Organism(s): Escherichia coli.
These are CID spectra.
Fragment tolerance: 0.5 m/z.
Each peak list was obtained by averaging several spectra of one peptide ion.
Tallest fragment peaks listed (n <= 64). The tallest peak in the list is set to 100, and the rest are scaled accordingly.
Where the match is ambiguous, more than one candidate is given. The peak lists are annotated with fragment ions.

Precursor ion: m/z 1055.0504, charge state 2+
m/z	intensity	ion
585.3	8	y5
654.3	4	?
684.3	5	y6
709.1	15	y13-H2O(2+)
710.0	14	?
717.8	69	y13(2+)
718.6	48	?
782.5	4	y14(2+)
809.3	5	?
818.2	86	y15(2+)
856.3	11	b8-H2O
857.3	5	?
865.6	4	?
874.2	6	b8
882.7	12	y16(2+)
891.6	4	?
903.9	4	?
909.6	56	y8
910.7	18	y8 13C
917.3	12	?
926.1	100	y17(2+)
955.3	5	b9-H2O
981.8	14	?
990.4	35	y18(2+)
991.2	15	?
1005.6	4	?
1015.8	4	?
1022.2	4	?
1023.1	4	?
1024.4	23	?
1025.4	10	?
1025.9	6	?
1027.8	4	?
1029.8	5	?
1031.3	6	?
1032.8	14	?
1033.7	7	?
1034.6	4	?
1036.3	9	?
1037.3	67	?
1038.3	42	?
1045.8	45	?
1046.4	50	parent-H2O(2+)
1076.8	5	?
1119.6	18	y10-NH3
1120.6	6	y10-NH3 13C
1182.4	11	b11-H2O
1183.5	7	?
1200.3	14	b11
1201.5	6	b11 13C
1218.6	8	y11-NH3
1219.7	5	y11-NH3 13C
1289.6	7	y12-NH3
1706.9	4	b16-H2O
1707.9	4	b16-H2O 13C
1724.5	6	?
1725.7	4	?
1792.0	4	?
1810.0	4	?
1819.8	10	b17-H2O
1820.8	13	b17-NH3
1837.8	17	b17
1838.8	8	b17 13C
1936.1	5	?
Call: EESEAEQAVARPQVTVIPR [very high]
Mods: none
Monoisotopic mass: 2108.0862 Da
Bonds covered: 11 of 18
Source protein: Poly(A) polymerase I (pcnB, P0ABF1)
Taxon: Escherichia coli
Residues whose order the peaks leave open: Q7-A8, V9-R11, P12-Q13, T15-I17, P18-R19